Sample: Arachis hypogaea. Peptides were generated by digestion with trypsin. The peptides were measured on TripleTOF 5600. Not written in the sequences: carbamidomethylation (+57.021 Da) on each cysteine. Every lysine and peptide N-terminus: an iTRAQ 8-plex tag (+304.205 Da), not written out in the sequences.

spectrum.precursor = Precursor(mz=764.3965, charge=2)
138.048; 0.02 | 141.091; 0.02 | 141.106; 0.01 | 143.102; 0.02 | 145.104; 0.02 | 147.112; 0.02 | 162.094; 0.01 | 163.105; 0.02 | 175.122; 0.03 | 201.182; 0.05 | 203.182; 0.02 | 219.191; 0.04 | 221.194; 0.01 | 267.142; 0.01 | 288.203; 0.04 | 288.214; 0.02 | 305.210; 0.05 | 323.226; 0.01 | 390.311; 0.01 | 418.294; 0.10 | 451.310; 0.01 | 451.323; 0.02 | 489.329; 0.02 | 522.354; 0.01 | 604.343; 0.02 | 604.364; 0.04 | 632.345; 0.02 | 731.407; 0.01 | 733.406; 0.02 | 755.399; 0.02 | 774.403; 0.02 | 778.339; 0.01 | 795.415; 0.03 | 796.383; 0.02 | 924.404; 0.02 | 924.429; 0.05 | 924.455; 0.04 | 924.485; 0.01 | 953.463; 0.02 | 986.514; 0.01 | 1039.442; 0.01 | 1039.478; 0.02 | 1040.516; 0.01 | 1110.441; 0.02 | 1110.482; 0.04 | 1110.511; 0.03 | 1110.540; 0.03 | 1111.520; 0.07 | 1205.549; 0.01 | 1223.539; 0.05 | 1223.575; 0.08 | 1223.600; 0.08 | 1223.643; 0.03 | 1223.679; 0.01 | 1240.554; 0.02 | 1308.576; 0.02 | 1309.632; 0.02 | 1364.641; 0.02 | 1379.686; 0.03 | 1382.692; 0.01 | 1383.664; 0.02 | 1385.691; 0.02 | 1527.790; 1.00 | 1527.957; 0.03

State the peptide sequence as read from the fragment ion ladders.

Precursor neutral mass is 1526.778 Da (m/z 764.3965, charge state 2+).

y ladder as read from the C-terminus, with water plus a proton (19.018) as the base:
y1 175.122: +156.104 = R
y2 288.203: +113.081 = L/I
y(n) 632.345: +344.142 = residues not identified by this step
y(n) 795.415: +163.070 = Y
y(n) 924.455: +129.040 = E
y(n) 1039.478: +115.023 = D
y(n) 1110.511: +71.033 = A
Subtracting the last y ion from MH+: 417.27 = L/I with the terminal +304.21

Here is the b series, read from the N-terminus and starting from a proton (1.007):
b1 418.294: +417.287 = L/I with the terminal +304.21
b2 489.329: +71.035 = A
b3 604.364: +115.035 = D
b4 733.406: +129.042 = E

What the steps support is LADEY[gap 344.142]LR; they leave the rest open. I and L are not distinguished.

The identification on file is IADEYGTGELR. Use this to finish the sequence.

344.142: GTGE, 344.133 by calculation
Whole peptide: calculated 1526.788 Da, measured 1526.778.

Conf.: very high, 99%
Ion assignments: 175.12 -> y1+, 288.20 -> y2+, 418.29 -> b1+, 489.33 -> b2+, 604.36 -> b3+, 632.35 -> y6+, 733.41 -> b4+, 755.40 -> prec-H2O++, 795.42 -> y7+, 924.46 -> y8+, 1039.48 -> y9+, 1110.51 -> y10+